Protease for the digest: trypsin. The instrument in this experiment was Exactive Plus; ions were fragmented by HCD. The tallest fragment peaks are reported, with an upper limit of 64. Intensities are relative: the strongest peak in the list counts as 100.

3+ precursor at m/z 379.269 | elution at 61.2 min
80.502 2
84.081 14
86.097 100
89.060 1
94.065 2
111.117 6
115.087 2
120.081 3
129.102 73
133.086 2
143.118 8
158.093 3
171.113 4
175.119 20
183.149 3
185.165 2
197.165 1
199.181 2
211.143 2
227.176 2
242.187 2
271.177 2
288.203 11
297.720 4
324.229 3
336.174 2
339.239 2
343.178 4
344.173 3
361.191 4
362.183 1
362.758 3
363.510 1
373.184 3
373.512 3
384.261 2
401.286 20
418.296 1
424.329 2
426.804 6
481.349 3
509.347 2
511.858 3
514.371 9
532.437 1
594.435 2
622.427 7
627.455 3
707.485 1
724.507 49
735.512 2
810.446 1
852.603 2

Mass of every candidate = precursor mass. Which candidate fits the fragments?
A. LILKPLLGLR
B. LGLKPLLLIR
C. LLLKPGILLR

Option B: LGLKPLLLIR. b and y ions matched: 5 for A, 15 for B and 9 for C.

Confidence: firm
Ions assigned: 175.119 is y1 | 288.203 is y2 | 401.286 is y3 | 514.371 is y4 | 627.455 is y5 | 724.507 is y6 | 362.758 is y6²⁺ | 852.603 is y7 | 426.804 is y7²⁺ | 511.858 is y9²⁺ | 171.113 is b2 | 509.347 is b5 | 622.427 is b6 | 735.512 is b7 | 481.349 is b9²⁺ | 158.093 is y1-NH3 | 271.177 is y2-NH3 | 384.261 is y3-NH3 | 707.485 is y6-NH3 | 418.296 is y7-NH3²⁺ | 143.118 is a2 | 594.435 is a6 | 183.149 is int(PL-CO) | 199.181 is int(LL-CO) | 211.143 is int(PL) | 227.176 is int(LL) | 242.187 is int(LK) | 324.229 is int(PLL) | 339.239 is int(LKP) | 84.081 is Imm-K-NH3 | 86.097 is Imm-L/I